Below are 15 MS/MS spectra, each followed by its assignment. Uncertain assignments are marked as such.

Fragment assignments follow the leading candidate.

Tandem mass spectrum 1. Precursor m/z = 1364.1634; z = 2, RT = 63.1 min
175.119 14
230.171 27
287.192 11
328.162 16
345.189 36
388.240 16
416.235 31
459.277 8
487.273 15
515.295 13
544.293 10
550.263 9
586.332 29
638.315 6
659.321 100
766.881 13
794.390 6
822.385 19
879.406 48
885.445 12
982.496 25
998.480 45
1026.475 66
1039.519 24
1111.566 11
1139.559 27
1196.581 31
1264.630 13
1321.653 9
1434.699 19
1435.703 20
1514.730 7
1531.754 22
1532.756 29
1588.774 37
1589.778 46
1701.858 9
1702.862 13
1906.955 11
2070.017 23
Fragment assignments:
y1	175.12
whole tag	230.17
b1	287.19
y3-NH3	328.16
y3	345.19
a2	388.24
b2	416.24
a3	459.28
b3	487.27
y5	515.30
b4	544.29
int PP(ox)GPQG	550.26
y6	586.33
b5	659.32
a6	794.39
b6	822.39
b7	879.41
y9	885.45
y10	982.50
a8	998.48
b8	1026.48
y11	1039.52
a9	1111.57
b9	1139.56
b10	1196.58
y13	1264.63
y14	1321.65
y15	1434.70
y15 M+1	1435.70
y16-NH3	1514.73
y16	1531.75
y16 M+1	1532.76
y17	1588.77
y17 M+1	1589.78
y18	1701.86
y18 M+1	1702.86
Best hit: (tmt)-GEAGDYGFIGPP(ox)GPQGPP(ox)GEAGLP(ox)GR
ID confidence: likely, 75%

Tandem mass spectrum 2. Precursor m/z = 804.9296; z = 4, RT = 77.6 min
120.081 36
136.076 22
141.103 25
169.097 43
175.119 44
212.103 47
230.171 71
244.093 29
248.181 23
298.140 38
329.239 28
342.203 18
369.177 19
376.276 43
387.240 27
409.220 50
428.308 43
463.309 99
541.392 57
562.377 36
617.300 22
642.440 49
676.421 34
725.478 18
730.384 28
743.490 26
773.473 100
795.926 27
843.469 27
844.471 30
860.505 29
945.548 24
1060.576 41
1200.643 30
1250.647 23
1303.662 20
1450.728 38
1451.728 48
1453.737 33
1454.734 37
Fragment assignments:
int PA-CO	141.10
int PA	169.10
int PN	212.10
whole tag	230.17
int DQ	244.09
int PAE	298.14
b1	329.24
int LLD	342.20
int PAEA	369.18
y1	376.28
y5++	387.24
b2	428.31
y2	463.31
b3	541.39
y3	562.38
b4	642.44
y4	676.42
b5-H2O	725.48
b5	743.49
y5	773.47
y6	860.51
b7	945.55
b8	1060.58
b10	1303.66
Best hit: (tmt)-VVLTTSDDQDQ(deam)TLLDLPAEASPNVSK(tmt) selected as M+1
ID confidence: likely, 80%
Could also be: (tmt)-VVLTTSDDQDQTLLDLPAEASPNVSK(tmt) selected as M+2 [unlikely, 5%]; (tmt)-VVLTTSDDQ(deam)DQTLLDLPAEASPNVSK(tmt) selected as M+1 [unlikely, 5%]
A deamidated peptide is hard to tell from a heavier isotope of the unmodified one.
Taxon: Drosophila melanogaster

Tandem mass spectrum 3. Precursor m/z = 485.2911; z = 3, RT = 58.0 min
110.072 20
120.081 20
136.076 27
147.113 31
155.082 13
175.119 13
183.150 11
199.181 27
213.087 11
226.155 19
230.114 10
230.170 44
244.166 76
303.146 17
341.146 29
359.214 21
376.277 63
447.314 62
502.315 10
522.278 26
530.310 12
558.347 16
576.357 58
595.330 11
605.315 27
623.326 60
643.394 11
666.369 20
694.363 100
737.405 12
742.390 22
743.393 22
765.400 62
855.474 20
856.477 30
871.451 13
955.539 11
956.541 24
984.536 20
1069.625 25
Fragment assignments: nothing assigned
Best hit: none found

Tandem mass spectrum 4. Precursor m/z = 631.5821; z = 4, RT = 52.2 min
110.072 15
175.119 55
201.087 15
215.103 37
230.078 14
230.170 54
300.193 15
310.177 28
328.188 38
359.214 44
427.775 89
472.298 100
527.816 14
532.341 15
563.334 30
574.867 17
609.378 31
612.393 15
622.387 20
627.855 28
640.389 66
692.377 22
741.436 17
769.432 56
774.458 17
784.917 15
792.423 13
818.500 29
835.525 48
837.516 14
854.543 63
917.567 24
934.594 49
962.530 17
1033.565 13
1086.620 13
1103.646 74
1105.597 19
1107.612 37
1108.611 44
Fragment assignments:
y1	175.12
int AE	201.09
int N(deam)GG	230.08
whole tag	230.17
b1	359.21
y5++	427.78
b2	472.30
y7++	527.82
y8++	563.33
a4	612.39
y9++	627.86
b4	640.39
y10++	692.38
a5	741.44
b5	769.43
y13++	784.92
y5-NH3	837.52
y5	854.54
Best hit: (tmt)-ELPAEAN(deam)GGAEEAAEPPK(tmt)QR
ID confidence: probable, 90%
Mods: a TMT 6/10/11-plex tag on the N-terminus, deamidation on N7 and a TMT 6/10/11-plex tag on K18 | Precursor error: -1.0 ppm | Taxon: Drosophila melanogaster

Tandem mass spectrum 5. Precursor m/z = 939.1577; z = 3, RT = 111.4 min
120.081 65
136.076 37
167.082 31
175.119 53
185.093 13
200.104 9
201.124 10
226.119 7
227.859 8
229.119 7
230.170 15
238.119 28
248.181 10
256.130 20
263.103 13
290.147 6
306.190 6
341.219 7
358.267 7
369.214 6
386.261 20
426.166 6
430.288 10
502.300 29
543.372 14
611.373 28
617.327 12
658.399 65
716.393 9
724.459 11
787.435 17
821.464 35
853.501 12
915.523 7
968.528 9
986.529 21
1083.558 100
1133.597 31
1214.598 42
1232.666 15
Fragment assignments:
immonium F	120.08
immonium Y	136.08
int PS-H2O	167.08
y1	175.12
int PS	185.09
int AQ	200.10
int LD-CO	201.12
int LD	229.12
whole tag	230.17
int PSA-H2O	238.12
int PSA	256.13
int FD	263.10
y2	290.15
int PSAL	369.21
int DYF	426.17
b2	430.29
y4	502.30
b3	543.37
y5	617.33
b4	658.40
y6	716.39
y7	787.44
b5	821.46
b6	968.53
y9	986.53
b7	1083.56
y10	1133.60
b8	1214.60
y11	1232.67
Best hit: (tmt)-SLLDYFDMPSALVFAQAVDLVDR selected as M+1
ID confidence: confident, 99%
Mods: a TMT 6/10/11-plex tag on the N-terminus | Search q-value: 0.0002 | Taxon: Drosophila melanogaster

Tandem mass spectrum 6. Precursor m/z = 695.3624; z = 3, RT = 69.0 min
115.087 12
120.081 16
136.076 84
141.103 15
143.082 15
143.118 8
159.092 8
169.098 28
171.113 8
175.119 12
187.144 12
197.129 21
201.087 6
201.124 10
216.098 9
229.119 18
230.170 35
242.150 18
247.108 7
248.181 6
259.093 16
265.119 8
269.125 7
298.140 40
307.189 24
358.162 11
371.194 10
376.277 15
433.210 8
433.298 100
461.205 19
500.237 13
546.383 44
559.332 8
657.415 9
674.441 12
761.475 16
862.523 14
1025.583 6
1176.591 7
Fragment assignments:
a2	115.09
immonium Y	136.08
int PA-CO	141.10
b2	143.08
int AV-CO	143.12
int PA	169.10
int AV	171.11
int VP	197.13
int AE	201.09
int VE-CO	201.12
int SQ	216.10
int VE	229.12
whole tag	230.17
b3	242.15
int YT-H2O	247.11
int EE	259.09
int YT	265.12
int PAE	298.14
int VEE	358.16
b4	371.19
y1	376.28
y2	433.30
int PAEY	461.21
b5	500.24
y3	546.38
y4-NH3	657.42
y4	674.44
y5	761.48
y6	862.52
y7	1025.58
Best hit: AAVEEVPAEYYTSQLGK(tmt)
ID confidence: confident, 99%
Mods: a TMT 6/10/11-plex tag on K17 | Precursor error: -1.1 ppm | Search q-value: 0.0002

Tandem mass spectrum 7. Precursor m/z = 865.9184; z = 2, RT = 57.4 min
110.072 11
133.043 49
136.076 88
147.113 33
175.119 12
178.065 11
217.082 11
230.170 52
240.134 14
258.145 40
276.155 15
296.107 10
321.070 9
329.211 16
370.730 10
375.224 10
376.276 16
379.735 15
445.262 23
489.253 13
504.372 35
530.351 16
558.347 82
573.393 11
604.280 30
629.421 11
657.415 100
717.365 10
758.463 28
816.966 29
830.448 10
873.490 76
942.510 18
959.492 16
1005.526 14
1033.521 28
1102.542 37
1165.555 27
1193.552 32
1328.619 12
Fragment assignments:
immonium C(cam)	133.04
immonium Y	136.08
whole tag	230.17
y1	376.28
Best hit: AGSIVTDC(cam)C(cam)YVEK(tmt)
ID confidence: possible, 50%

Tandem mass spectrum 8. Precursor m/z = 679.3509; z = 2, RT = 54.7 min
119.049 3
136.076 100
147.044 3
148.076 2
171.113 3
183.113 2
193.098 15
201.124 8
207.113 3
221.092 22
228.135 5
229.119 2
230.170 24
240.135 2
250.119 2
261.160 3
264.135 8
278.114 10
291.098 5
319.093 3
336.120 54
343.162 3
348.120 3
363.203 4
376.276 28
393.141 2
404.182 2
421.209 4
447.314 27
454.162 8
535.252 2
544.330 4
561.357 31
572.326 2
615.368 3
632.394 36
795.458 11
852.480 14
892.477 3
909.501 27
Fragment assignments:
immonium Y	136.08
int LG	171.11
a2	193.10
int DL-CO	201.12
b2	221.09
int LGG	228.14
int DL	229.12
whole tag	230.17
int GGY	278.11
b3	336.12
int GDLG	343.16
y1	376.28
y2	447.31
y3-NH3	544.33
y3	561.36
y4-NH3	615.37
y4	632.39
y5	795.46
y6	852.48
y7-NH3	892.48
y7	909.50
Best hit: YGDLGGYANAK(tmt)
ID confidence: confident, 99%
Mods: a TMT 6/10/11-plex tag on K11 | Precursor error: -0.3 ppm | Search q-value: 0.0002

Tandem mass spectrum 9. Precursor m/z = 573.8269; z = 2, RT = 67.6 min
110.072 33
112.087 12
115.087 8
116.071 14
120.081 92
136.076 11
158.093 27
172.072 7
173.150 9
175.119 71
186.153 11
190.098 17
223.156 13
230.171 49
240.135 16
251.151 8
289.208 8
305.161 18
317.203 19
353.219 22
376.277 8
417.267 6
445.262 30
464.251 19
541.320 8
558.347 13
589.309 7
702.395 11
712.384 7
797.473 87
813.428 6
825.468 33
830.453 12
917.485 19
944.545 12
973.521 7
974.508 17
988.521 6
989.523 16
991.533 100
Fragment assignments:
immonium R-NH3	112.09
immonium F	120.08
y1-NH3	158.09
y1	175.12
whole tag	230.17
a1	289.21
y2-NH3	305.16
b1	317.20
a2	417.27
b2	445.26
b3-NH3	541.32
b3	558.35
y5	589.31
y6	702.40
b5	712.38
a6	797.47
y7-NH3	813.43
b6	825.47
y7	830.45
Best hit: (tmt)-SQLD(-h2o)GLFR
ID confidence: probable, 85%
Mods: a TMT 6/10/11-plex tag on the N-terminus and dehydration on D4 | Precursor error: -0.3 ppm | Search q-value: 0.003

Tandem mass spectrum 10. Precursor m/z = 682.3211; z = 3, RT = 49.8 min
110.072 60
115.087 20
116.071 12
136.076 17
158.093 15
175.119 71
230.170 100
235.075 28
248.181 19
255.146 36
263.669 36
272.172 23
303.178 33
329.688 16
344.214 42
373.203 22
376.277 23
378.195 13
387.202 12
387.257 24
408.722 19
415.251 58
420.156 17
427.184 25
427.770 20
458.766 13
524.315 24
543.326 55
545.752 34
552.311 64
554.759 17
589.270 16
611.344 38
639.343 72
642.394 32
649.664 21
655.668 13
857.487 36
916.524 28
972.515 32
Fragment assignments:
y1-NH3	158.09
y1	175.12
whole tag	230.17
y2-NH3	255.15
b3-H3PO4++	263.67
y2	272.17
b5-H3PO4++	387.20
b5-H2O++	427.18
y5	543.33
b8-H3PO4++	545.75
b9-H3PO4++	589.27
y6	642.39
prec-H3PO4+++	649.66
y8	857.49
y9	972.52
Best hit: (tmt)-RAS(ph)C(cam)SAMDSQVAVTPR
ID confidence: probable, 90%
Could also be: (tmt)-RASC(cam)S(ph)AMDSQVAVTPR [unlikely, 10%]
Too few site-determining ions to place the modification firmly.
Mods: a TMT 6/10/11-plex tag on the N-terminus, phosphorylation on S3 and carbamidomethylation on C4 | Precursor error: -0.9 ppm | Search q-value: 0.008 | Taxon: Drosophila melanogaster

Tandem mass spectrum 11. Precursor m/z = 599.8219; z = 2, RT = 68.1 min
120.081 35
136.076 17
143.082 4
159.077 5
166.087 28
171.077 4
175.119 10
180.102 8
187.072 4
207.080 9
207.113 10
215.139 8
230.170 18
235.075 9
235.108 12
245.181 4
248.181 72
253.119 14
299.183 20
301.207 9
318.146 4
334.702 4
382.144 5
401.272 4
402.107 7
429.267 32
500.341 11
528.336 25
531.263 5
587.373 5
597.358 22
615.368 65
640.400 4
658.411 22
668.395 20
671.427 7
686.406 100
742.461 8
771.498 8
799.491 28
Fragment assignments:
immonium F	120.08
int SA	159.08
y1	166.09
int M(ox)S-CO	207.08
whole tag	230.17
int M(ox)S	235.08
y2-H2O	235.11
y2	253.12
b1	301.21
y3-H2O	382.14
a2	401.27
b2	429.27
a3	500.34
b3	528.34
a4	587.37
b4-H2O	597.36
b4	615.37
a5	658.41
b5-H2O	668.40
b5	686.41
a6	771.50
b6	799.49
Best hit: (tmt)-AQVSAIM(ox)SF
ID confidence: confident, 99%
Mods: a TMT 6/10/11-plex tag on the N-terminus and oxidation on M7 | Precursor error: +2.2 ppm | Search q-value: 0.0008 | Termini: one end was not made by the enzyme

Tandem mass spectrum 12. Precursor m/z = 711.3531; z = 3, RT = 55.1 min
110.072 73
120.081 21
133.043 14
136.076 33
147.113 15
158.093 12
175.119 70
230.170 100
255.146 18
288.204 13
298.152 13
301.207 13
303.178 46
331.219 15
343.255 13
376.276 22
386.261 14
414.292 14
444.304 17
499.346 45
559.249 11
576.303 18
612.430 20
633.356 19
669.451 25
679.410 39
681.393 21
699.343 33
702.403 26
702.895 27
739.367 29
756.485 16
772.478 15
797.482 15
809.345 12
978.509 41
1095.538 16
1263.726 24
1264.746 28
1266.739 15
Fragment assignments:
immonium H	110.07
immonium Y	136.08
y1-NH3	158.09
y1	175.12
whole tag	230.17
y2	303.18
b3	576.30
y6	699.34
b4	739.37
b8	1095.54
Best hit: (tmt)-NTMYIGADVTHPSPDQR selected as M+1
ID confidence: likely, 75%

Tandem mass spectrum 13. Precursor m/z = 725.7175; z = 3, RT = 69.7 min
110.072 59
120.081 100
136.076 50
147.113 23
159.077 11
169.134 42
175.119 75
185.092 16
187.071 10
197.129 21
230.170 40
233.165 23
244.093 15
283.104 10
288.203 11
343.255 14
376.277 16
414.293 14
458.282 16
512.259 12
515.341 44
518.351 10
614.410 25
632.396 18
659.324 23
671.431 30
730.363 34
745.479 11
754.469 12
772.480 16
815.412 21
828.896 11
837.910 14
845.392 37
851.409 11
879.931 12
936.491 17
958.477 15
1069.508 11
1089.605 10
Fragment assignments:
immonium H	110.07
immonium F	120.08
int GT	159.08
y1	175.12
int DA	187.07
whole tag	230.17
int DQ	244.09
b1	343.26
b2	414.29
y4	512.26
b3	515.34
b4	614.41
y5	659.32
b5	671.43
y6	730.36
b6-H2O	754.47
b6	772.48
y7	845.39
b16++	936.49
y8	958.48
y9-NH3	1069.51
b9	1089.61
Best hit: (tmt)-LATVGTTTDQIDAFAHER
ID confidence: probable, 90%
Mods: a TMT 6/10/11-plex tag on the N-terminus | Precursor error: +6.3 ppm | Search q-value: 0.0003

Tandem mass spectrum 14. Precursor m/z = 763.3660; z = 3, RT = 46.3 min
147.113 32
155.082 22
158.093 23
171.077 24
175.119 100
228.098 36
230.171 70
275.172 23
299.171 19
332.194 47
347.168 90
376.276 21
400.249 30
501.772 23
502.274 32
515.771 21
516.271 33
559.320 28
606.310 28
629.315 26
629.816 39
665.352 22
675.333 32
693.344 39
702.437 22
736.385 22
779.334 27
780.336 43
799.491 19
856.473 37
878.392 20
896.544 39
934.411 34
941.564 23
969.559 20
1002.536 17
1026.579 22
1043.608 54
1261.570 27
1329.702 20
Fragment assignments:
y1-NH3	158.09
y1	175.12
whole tag	230.17
b4-NH3++	299.17
y3	347.17
y7	779.33
Best hit: (tmt)-GNRGETGQP(ox)GGVGPP(ox)GFDGDR
ID confidence: unlikely, 30%

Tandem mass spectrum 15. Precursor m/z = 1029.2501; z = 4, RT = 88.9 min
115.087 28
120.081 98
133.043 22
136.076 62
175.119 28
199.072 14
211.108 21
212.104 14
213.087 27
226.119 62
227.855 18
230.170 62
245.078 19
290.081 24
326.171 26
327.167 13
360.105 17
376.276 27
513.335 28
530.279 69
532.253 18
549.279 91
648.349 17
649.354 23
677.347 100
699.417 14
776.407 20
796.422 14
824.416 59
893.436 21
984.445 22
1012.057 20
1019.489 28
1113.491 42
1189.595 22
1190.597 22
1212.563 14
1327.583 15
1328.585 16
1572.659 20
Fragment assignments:
immonium F	120.08
immonium C(cam)	133.04
immonium Y	136.08
y1	175.12
int PN	212.10
whole tag	230.17
int DE	245.08
int C(cam)E	290.08
int DED	360.11
b3	530.28
y4-NH3	532.25
y4	549.28
y5	648.35
a4	649.35
b4	677.35
y6	776.41
a5	796.42
b5	824.42
b6	984.45
y8	1019.49
b7	1113.49
y10	1189.60
y10 M+1	1190.60
b8	1212.56
b9	1327.58
b9 M+1	1328.59
Best hit: (tmt)-GNEFFC(cam)EVDEDYIQDK(tmt)FNLTGLNEQVPNYR selected as M+2
ID confidence: probable, 85%
Could also be: (tmt)-GNEFFC(cam)EVDEDYIQDK(tmt)FN(deam)LTGLNEQVPNYR selected as M+1 [unlikely, 5%]
A deamidated peptide is hard to tell from a heavier isotope of the unmodified one.
Mods: a TMT 6/10/11-plex tag on the N-terminus, carbamidomethylation on C6 and a TMT 6/10/11-plex tag on K16 | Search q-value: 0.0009

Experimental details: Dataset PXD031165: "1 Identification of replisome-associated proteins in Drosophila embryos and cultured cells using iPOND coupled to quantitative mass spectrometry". Sample source (organism): Drosophila melanogaster. EdU pulse (about 10 min) or thymidine chase (30 min), formaldehyde fixation, click biotinylation, streptavidin capture; trypsin digestion, TMT10plex labelling, MudPIT LC-MS/MS on Exploris 480 (embryos) or Q Exactive HF (S2 cells), Proteome Discoverer search results. Experimental condition: extract: iPOND streptavidin pull-down of EdU-labelled nascent chromatin; multiplexed conditions: EdU pulse and thymidine chase replicates. For digestion, trypsin was used. For these spectra the fragmentation method was HCD.